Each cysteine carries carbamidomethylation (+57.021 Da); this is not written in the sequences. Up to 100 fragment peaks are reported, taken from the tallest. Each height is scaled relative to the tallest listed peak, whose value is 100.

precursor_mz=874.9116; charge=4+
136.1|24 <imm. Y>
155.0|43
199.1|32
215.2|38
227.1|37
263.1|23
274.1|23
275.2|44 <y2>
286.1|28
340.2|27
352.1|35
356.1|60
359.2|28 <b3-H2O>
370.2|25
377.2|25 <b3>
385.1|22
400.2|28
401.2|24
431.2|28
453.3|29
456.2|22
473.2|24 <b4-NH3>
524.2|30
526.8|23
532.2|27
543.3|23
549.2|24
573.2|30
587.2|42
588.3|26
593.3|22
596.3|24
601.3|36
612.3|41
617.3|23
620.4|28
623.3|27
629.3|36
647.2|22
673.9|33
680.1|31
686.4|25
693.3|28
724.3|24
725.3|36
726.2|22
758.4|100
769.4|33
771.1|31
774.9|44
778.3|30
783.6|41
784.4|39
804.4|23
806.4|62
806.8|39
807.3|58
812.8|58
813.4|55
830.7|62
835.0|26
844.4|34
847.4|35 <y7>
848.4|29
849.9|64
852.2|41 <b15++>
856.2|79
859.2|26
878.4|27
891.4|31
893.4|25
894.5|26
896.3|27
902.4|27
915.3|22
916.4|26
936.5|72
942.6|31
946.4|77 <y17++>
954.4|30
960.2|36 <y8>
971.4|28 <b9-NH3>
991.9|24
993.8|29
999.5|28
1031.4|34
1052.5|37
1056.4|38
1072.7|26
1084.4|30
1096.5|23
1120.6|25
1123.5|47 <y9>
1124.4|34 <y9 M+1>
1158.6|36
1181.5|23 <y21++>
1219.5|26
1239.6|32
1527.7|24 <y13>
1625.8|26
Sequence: FNDINGNNVM[Oxidation]DPEEPGLPGFTVYLDLNDDKK
Probability: 0.90
Mods: oxidation on M10 | Elemental formula: C153H230N38O54S | Monoisotopic mass: 3495.6140 Da | Backbone bonds with an ion: 9 of 30 | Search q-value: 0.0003 | Protein's organism: Trichodesmium erythraeum | Precursor neutral mass: 3495.617 Da | Residues the ladder does not order: F1-D3, I4-M10, D11-E14, G16-P18, G19-V22, D25-D29

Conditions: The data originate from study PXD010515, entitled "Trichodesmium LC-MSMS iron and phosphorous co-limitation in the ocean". Sample from Trichodesmium erythraeum IMS101. The sample was digested using trypsin. Spectrometer: Orbitrap Fusion. Expect fragment mass errors of up to 0.5 m/z.